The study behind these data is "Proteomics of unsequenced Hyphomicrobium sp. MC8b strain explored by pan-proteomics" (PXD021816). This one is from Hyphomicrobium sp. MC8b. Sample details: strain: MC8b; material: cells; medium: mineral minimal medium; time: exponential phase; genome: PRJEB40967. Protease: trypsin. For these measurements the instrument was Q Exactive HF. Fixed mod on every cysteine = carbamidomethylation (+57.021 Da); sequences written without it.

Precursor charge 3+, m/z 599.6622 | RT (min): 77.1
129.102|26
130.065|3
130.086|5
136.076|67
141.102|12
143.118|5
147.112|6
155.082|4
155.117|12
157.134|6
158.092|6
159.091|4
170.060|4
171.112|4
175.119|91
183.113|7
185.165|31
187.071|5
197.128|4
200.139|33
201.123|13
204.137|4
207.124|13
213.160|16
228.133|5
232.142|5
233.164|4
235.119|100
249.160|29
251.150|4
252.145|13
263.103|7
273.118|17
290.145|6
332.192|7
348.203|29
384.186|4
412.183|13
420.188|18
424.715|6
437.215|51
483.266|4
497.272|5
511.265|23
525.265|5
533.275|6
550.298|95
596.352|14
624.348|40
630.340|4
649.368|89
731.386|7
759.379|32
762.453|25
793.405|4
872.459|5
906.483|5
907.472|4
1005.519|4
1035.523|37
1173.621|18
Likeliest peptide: YLPHLPAGGEIVIFDR
Match probability: 99%
Modifications: none
Molecular formula: C85H129N21O22
Calculated monoisotopic mass: 1795.9621 Da
Precursor error: +1.5 ppm
Backbone bonds with an ion: 9 of 15
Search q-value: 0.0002
Precursor neutral mass: 1795.965 Da
Residues whose order the peaks leave open: Y1-H4, P6-G9
Annotated peaks:
129.102|26 none
130.065|3 none
130.086|5 none
136.076|67 immonium Y
141.102|12 none
143.118|5 none
147.112|6 none
155.082|4 none
155.117|12 none
157.134|6 none
158.092|6 y1-NH3
159.091|4 none
170.060|4 none
171.112|4 none
175.119|91 y1
183.113|7 none
185.165|31 int IV-CO
187.071|5 int GE
197.128|4 none
200.139|33 none
201.123|13 none
204.137|4 none
207.124|13 int PH-CO
213.160|16 int IV
228.133|5 none
232.142|5 none
233.164|4 none
235.119|100 int PH
249.160|29 a2
251.150|4 int HL
252.145|13 none
263.103|7 int FD
273.118|17 y2-NH3
290.145|6 y2
332.192|7 none
348.203|29 int LPH
384.186|4 none
412.183|13 int PAGGE
420.188|18 y3-NH3
424.715|6 none
437.215|51 y3
483.266|4 none
497.272|5 none
511.265|23 b4
525.265|5 int PAGGEI
533.275|6 y4-NH3
550.298|95 y4
596.352|14 a5
624.348|40 b5
630.340|4 none
649.368|89 y5
731.386|7 none
759.379|32 none
762.453|25 y6
793.405|4 none
872.459|5 none
906.483|5 b9
907.472|4 none
1005.519|4 none
1035.523|37 b10
1173.621|18 y11